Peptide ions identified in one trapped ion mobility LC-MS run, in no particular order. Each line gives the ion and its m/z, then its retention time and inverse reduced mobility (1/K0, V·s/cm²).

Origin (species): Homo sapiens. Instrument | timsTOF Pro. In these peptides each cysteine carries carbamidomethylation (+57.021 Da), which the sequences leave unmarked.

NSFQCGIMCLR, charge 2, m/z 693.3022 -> 1/K0 0.970, RT 56.7 min
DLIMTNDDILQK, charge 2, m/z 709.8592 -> 1/K0 1.008, RT 65.9 min
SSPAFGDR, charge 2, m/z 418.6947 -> 1/K0 0.765, RT 18.8 min
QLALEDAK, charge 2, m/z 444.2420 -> 1/K0 0.815, RT 29.6 min
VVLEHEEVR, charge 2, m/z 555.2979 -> 1/K0 0.915, RT 24.7 min
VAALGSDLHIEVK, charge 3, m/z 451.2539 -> 1/K0 0.787, RT 52.4 min
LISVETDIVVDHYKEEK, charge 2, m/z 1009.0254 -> 1/K0 1.244, RT 53.6 min
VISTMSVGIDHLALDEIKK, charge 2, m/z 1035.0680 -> 1/K0 1.284, RT 66.3 min
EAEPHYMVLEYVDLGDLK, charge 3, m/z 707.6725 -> 1/K0 0.922, RT 84.5 min
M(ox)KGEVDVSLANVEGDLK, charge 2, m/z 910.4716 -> 1/K0 1.142, RT 58.2 min
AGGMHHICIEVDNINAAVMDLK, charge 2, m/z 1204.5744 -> 1/K0 1.289, RT 70.0 min
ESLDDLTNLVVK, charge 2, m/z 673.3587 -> 1/K0 0.983, RT 76.3 min
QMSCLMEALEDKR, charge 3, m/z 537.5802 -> 1/K0 0.859, RT 55.5 min
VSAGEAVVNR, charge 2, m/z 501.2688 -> 1/K0 0.823, RT 24.3 min
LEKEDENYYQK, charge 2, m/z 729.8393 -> 1/K0 1.002, RT 21.2 min
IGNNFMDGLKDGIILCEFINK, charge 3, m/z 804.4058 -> 1/K0 0.950, RT 93.3 min
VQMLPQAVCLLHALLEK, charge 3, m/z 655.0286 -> 1/K0 0.961, RT 103.1 min
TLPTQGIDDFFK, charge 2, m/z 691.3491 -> 1/K0 0.975, RT 75.3 min
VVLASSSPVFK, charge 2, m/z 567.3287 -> 1/K0 0.912, RT 49.2 min
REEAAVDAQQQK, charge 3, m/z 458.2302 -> 1/K0 0.787, RT 9.3 min
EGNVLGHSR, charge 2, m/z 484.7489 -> 1/K0 0.813, RT 7.5 min
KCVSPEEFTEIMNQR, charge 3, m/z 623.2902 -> 1/K0 0.918, RT 57.2 min
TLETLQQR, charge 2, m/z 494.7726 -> 1/K0 0.833, RT 26.5 min
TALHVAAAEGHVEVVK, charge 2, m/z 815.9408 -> 1/K0 1.110, RT 36.6 min
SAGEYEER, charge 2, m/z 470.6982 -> 1/K0 0.794, RT 4.9 min
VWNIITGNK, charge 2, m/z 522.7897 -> 1/K0 0.832, RT 52.8 min
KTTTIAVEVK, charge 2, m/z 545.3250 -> 1/K0 0.896, RT 25.8 min
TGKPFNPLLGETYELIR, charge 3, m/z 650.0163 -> 1/K0 0.881, RT 76.8 min
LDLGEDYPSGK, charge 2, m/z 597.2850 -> 1/K0 0.904, RT 43.2 min
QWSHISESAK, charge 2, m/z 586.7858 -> 1/K0 0.956, RT 20.6 min
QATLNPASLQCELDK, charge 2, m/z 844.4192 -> 1/K0 1.074, RT 59.3 min
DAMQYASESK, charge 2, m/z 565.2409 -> 1/K0 0.866, RT 26.9 min
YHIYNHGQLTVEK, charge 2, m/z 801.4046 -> 1/K0 1.079, RT 30.5 min
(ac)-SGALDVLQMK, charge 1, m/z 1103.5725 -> 1/K0 1.248, RT 77.5 min
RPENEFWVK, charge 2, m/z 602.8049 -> 1/K0 0.928, RT 36.0 min
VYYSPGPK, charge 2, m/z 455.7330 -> 1/K0 0.799, RT 24.4 min
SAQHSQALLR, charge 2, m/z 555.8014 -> 1/K0 0.891, RT 14.4 min
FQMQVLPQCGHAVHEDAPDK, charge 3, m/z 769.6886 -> 1/K0 0.930, RT 44.5 min
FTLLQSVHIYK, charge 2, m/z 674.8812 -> 1/K0 1.068, RT 62.8 min
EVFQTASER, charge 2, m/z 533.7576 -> 1/K0 0.856, RT 26.0 min
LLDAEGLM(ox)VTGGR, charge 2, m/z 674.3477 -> 1/K0 0.960, RT 53.4 min
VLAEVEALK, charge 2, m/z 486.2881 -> 1/K0 0.852, RT 57.7 min
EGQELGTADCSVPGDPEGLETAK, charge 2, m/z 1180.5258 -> 1/K0 1.222, RT 53.8 min
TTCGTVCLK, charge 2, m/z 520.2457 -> 1/K0 0.884, RT 23.9 min
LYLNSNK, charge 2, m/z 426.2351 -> 1/K0 0.788, RT 21.6 min
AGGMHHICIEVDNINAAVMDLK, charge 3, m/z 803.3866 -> 1/K0 0.962, RT 70.0 min
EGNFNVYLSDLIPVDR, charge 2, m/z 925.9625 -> 1/K0 1.122, RT 93.4 min
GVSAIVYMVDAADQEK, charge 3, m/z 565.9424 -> 1/K0 0.889, RT 75.8 min
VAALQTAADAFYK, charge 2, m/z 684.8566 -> 1/K0 0.990, RT 59.9 min
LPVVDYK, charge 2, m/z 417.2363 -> 1/K0 0.767, RT 40.0 min
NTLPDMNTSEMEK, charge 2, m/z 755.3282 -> 1/K0 0.998, RT 44.4 min
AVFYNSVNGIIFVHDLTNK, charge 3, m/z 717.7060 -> 1/K0 0.952, RT 81.7 min
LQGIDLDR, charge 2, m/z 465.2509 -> 1/K0 0.825, RT 42.0 min
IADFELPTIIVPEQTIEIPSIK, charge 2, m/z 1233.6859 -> 1/K0 1.316, RT 104.9 min
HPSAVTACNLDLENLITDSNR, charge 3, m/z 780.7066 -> 1/K0 0.964, RT 70.7 min
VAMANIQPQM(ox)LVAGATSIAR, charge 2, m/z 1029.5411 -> 1/K0 1.211, RT 77.1 min
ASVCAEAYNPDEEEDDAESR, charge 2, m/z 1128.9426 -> 1/K0 1.202, RT 40.6 min
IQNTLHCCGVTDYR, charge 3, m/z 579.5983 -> 1/K0 0.826, RT 33.3 min
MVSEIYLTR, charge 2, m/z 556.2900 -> 1/K0 0.891, RT 48.5 min
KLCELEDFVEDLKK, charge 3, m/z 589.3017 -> 1/K0 0.872, RT 66.3 min
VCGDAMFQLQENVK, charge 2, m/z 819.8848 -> 1/K0 1.086, RT 58.0 min
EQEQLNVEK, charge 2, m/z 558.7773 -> 1/K0 0.897, RT 23.6 min
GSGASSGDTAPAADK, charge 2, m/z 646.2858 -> 1/K0 0.910, RT 10.9 min
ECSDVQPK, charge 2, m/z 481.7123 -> 1/K0 0.837, RT 4.1 min
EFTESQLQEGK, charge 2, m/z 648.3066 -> 1/K0 0.945, RT 33.4 min
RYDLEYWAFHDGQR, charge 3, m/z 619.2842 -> 1/K0 0.909, RT 56.0 min
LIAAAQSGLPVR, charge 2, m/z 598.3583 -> 1/K0 0.904, RT 47.6 min
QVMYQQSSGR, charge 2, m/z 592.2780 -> 1/K0 0.880, RT 19.0 min
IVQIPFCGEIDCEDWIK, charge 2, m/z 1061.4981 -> 1/K0 1.181, RT 89.8 min